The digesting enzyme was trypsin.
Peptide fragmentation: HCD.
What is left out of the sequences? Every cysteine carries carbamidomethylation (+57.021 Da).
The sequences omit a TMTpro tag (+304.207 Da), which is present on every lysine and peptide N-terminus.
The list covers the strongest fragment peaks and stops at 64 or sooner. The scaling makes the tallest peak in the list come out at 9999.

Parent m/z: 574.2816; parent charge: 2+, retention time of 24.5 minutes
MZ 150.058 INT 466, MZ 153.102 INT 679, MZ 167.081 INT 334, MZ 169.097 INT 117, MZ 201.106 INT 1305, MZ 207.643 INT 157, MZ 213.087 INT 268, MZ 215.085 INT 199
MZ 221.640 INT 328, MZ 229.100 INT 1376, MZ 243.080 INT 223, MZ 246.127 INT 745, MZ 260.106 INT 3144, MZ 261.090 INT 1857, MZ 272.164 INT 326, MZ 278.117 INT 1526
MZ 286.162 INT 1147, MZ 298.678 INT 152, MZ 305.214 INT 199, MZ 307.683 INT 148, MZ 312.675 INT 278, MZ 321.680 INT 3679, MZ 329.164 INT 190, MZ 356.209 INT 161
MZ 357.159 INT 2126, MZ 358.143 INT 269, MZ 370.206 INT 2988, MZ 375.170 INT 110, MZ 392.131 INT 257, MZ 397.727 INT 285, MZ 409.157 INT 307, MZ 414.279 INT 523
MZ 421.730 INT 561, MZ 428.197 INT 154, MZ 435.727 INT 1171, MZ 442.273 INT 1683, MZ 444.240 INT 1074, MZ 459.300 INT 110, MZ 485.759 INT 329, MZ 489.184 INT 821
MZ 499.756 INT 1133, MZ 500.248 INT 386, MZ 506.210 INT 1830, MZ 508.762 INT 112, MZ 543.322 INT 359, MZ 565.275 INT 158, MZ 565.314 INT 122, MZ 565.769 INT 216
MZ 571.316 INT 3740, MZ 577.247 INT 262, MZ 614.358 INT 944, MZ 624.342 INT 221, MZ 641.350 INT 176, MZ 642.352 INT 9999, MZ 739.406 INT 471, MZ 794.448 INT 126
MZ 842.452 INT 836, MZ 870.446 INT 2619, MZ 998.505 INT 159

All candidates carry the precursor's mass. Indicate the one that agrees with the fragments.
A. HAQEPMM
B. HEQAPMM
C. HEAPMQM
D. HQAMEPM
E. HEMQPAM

C fits best. The b and y ion matches total 4 for A, 6 for B, 14 for C, 4 for D and 6 for E.

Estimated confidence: 99%
Fragment assignments:
  642.352 b3
  571.316 b2
  260.106 y2-H2O
  370.206 b4^2
  870.446 b5
  357.159 internal PMQ
  261.090 y2-NH3
  506.210 y4
  442.273 b1
  278.117 y2
  229.100 internal PM
  201.106 internal PM-CO
  435.727 b5^2
  499.756 b6^2
  614.358 a3
  842.452 a5
  489.184 y4-NH3
  414.279 a1
  739.406 b4
  150.058 y1
  543.322 a2
  409.157 y3
  577.247 y5
  392.131 y3-NH3
  624.342 b3-H2O
  565.769 precursor-NH3^2
  305.214 intact tag
  998.505 b6
  565.275 precursor-H2O^2
  428.197 internal APMQ
  169.097 internal AP